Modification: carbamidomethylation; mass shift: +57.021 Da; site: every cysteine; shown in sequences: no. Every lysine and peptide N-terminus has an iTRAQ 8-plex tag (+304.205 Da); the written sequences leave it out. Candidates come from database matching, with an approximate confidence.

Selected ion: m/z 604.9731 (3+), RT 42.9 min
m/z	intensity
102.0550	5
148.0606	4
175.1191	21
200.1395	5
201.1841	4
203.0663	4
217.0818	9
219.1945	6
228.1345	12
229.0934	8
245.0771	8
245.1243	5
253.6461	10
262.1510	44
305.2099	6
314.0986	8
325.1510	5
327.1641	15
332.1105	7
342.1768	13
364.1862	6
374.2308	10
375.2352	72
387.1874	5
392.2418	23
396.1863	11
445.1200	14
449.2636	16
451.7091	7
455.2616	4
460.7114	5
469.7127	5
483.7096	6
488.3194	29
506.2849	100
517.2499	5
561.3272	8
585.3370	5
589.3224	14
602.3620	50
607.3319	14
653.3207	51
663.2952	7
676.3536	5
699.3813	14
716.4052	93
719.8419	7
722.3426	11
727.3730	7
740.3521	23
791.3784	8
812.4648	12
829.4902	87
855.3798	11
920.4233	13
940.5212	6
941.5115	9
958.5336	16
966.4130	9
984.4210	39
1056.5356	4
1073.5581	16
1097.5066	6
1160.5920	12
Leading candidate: SGGM(+15.99)SN(+0.98)ELNNIISR (99%)
Formula: C66[13C]7H125N22[15N]O28S; Theoretical neutral mass: 1811.8990 Da; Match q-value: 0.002; From protein: ATP-citrate synthase (Acly, P16638); Residues: 662-675; Observed mass: 1811.897 Da
Assigned peaks:
102.0550	5	imm E
148.0606	4	?
175.1191	21	y1
200.1395	5	int LN-CO
201.1841	4	?
203.0663	4	int SN(+0.98)
217.0818	9	int N(+0.98)E-CO
219.1945	6	?
228.1345	12	int LN
229.0934	8	int NN
245.0771	8	int N(+0.98)E
245.1243	5	y2-NH3
253.6461	10	?
262.1510	44	y2
305.2099	6	tag ion
314.0986	8	int SN(+0.98)E-H2O
325.1510	5	?
327.1641	15	?
332.1105	7	int SN(+0.98)E
342.1768	13	int LNN
364.1862	6	?
374.2308	10	?
375.2352	72	y3
387.1874	5	?
392.2418	23	b1
396.1863	11	?
445.1200	14	?
449.2636	16	b2
451.7091	7	?
455.2616	4	int LNNI
460.7114	5	?
469.7127	5	?
483.7096	6	?
488.3194	29	y4
506.2849	100	b3
517.2499	5	?
561.3272	8	?
585.3370	5	y5-NH3
589.3224	14	b4-CH4SO
602.3620	50	y5
607.3319	14	?
653.3207	51	b4
663.2952	7	?
676.3536	5	b5-CH4SO
699.3813	14	y6-NH3
716.4052	93	y6
719.8419	7	?
722.3426	11	b5-H2O
727.3730	7	?
740.3521	23	b5
791.3784	8	b6-CH4SO
812.4648	12	y7-NH3
829.4902	87	y7
855.3798	11	b6
920.4233	13	b7-CH4SO
940.5212	6	y8-H2O
941.5115	9	y8-NH3
958.5336	16	y8
966.4130	9	b7-H2O
984.4210	39	b7
1056.5356	4	y9-NH3
1073.5581	16	y9
1097.5066	6	b8
1160.5920	12	y10

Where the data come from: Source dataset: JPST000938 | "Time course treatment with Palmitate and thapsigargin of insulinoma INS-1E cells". Sample from Rattus rattus. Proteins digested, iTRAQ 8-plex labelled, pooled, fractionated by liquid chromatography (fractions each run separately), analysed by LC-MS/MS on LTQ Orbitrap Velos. Sample details: material: INS-1E insulinoma cells; strain: INS-1E. The protease used was trypsin. Precursors were fragmented using HCD; instrument: LTQ Orbitrap Velos.